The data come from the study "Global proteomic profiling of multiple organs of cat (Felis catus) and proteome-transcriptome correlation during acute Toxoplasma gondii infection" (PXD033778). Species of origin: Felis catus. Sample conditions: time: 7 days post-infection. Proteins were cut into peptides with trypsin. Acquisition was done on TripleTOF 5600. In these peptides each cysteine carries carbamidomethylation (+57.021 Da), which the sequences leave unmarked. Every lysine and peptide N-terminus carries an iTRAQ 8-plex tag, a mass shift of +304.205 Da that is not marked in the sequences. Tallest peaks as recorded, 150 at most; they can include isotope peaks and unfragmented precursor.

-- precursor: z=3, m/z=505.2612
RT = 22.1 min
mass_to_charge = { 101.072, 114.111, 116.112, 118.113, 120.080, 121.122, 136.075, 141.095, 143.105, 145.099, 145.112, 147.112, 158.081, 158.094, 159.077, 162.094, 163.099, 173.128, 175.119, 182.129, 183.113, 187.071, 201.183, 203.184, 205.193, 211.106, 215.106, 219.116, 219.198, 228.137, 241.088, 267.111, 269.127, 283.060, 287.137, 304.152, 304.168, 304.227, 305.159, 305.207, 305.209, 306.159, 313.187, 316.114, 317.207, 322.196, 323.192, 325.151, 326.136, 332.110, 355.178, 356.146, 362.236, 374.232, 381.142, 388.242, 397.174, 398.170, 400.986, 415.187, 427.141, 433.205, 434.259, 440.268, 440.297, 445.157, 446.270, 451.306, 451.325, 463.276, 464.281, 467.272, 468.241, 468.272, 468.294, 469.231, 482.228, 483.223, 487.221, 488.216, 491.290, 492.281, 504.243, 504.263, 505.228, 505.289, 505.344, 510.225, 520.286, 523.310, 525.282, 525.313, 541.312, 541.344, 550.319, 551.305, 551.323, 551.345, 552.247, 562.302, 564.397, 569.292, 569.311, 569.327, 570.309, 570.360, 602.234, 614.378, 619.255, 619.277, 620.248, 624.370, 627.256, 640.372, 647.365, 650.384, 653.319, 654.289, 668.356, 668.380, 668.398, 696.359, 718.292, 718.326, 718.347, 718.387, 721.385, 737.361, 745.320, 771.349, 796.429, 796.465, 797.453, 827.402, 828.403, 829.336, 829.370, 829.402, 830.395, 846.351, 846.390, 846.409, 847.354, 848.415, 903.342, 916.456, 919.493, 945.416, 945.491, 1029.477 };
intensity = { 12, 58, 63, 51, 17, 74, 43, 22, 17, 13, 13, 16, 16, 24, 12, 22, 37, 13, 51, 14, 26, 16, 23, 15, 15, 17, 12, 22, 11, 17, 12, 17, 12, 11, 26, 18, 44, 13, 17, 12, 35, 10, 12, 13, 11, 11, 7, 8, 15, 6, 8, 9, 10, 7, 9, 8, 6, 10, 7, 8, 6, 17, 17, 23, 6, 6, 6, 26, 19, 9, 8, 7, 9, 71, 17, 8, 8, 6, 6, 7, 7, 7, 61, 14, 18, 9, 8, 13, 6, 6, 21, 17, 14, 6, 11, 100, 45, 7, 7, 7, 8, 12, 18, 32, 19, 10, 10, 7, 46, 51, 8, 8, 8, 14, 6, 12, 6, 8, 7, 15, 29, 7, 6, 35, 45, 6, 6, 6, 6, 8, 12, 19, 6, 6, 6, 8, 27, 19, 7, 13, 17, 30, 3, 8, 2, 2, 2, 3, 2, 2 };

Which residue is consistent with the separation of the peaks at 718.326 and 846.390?
Measured gap 128.064 versus residue mass 128.059: a match to glutamine (Q).

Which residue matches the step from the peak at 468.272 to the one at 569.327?
They sit 101.055 apart, and that matches threonine (T) (residue mass 101.048).

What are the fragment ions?
ion	m/z
y1+ +R	175.119
y2+ +E	304.168
y3+ +E	433.205
y5+ +DA	619.277
y6+ +V	718.326
y7+ +Q	846.390
b1+ +Y	468.272
b2+ +T	569.327
b3+ +V	668.398
b4+ +Q	796.465
y1-NH3+	158.094
y2-NH3+	287.137
y3-H2O+	415.187
y4-NH3+	487.221
y5-NH3+	602.234
y7-NH3+	829.370
y9-NH3+	1029.477
b2-H2O+	551.305
b3-H2O+	650.384
int. DAE	316.114
int. DAEE	445.157
imm(Q)	101.072
imm(Y)	136.075
tag reporter	114.111
tag reporter	116.112
tag reporter	118.113
tag reporter	121.122

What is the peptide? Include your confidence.
* YTVQVDAEER, 0.99

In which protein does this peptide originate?
ATP synthase subunit d, mitochondrial (ATP5PD, A0ABI8AKQ6), residues 86 to 95.

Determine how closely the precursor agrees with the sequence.
The deviation from the calculated m/z of 505.2648 is -7.2 ppm.